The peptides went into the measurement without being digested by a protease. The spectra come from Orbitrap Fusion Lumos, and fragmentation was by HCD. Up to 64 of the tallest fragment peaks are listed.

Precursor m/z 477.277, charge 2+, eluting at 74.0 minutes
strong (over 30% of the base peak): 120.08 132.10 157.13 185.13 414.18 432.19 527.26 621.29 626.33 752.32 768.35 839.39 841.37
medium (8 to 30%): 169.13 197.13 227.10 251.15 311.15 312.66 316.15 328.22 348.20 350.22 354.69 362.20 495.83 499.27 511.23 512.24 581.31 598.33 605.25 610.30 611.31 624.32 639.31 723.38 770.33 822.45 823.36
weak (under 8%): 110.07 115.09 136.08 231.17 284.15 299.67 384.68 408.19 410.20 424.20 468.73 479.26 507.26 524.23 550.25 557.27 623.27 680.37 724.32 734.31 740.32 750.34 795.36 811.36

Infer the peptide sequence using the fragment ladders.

The uncharged mass of the precursor at m/z 477.277 (2+) is 952.539 Da.

y ladder from the C-terminus, baseline water + proton = 19.018:
y1 132.10: +113.08 = L/I
y2 231.17: +99.07 = V
y3 328.22: +97.05 = P
From the final y ion to the whole peptide (MH+): 625.33 = an unresolved gap

The b ions, taken from the N-terminus, build up from a proton (1.007):
b? 414.18: +413.17 = an unresolved gap
b? 527.26: +113.08 = L/I
b? 626.33: +99.07 = V
b? 723.38: +97.05 = P
b? 822.45: +99.07 = V
Last b ion to whole peptide (MH+, less water): 113.09 = L/I

Putting the steps together: (413.17 Da)LVPVL. This is not a full sequence. Each L may be isoleucine.

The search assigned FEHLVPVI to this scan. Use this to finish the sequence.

FEH weighs 413.170, for the gap of 413.17.
The peptide's calculated mass is 952.538 Da.

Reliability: almost certain
Marked peaks: {"y1": 132.10, "y2": 231.17, "y3": 328.22, "b3": 414.18, "b4": 527.26, "b5": 626.33, "b6": 723.38, "b6++": 362.20, "b7": 822.45, "a4": 499.27, "a5": 598.33, "int. HLV": 350.22, "int. EHLV": 479.26, "imm(H)": 110.07, "imm(F)": 120.08}